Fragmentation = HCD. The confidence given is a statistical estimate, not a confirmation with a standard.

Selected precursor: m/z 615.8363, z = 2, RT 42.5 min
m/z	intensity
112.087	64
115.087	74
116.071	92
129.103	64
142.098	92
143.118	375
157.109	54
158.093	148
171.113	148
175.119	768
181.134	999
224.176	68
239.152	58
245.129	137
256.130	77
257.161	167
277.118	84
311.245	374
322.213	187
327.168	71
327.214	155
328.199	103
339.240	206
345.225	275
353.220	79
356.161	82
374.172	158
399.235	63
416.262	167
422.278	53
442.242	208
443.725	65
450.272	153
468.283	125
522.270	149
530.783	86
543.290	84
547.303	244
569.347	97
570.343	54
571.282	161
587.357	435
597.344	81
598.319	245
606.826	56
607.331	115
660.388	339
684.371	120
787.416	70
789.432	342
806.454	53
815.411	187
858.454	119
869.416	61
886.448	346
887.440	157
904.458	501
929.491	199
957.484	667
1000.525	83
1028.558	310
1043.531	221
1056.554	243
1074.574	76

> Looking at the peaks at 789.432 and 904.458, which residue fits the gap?
The match is aspartate (D): gap 115.026, residue mass 115.027.

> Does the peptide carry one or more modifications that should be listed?
No reportable modification.

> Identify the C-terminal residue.
Arginine (R)

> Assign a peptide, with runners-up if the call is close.
AVRDELMAAVR (99%)

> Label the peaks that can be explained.
112.087 → Imm-R-NH3
143.118 → a2
157.109 → y1-H2O
158.093 → y1-NH3
171.113 → b2
175.119 → y1
257.161 → y2-NH3
327.214 → b3
328.199 → y3-NH3
345.225 → y3
399.235 → y4-NH3
416.262 → y4
442.242 → b4
443.725 → b8++
522.270 → y9-NH3++
530.783 → y9++
543.290 → a5
547.303 → y5
571.282 → b5
606.826 → p-H2O++
660.388 → y6
684.371 → b6
787.416 → a7
789.432 → y7
815.411 → b7
858.454 → a8
869.416 → b8-NH3
886.448 → b8
904.458 → y8
929.491 → a9
957.484 → b9
1028.558 → a10
1043.531 → y9-NH3
1056.554 → b10

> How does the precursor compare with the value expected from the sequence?
From the calculated m/z, 615.8348, an error of +2.4 ppm follows.

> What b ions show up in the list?
b2, b3, b4, b5, b6, b7, b8, b9 and b10.

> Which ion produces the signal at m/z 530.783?
m/z 530.783 represents y9++, namely the last 9 residues (RDELMAAVR), charge 2+.

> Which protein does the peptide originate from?
26S proteasome non-ATPase regulatory subunit 6 (PSMD6, Q15008), residues 36 to 46.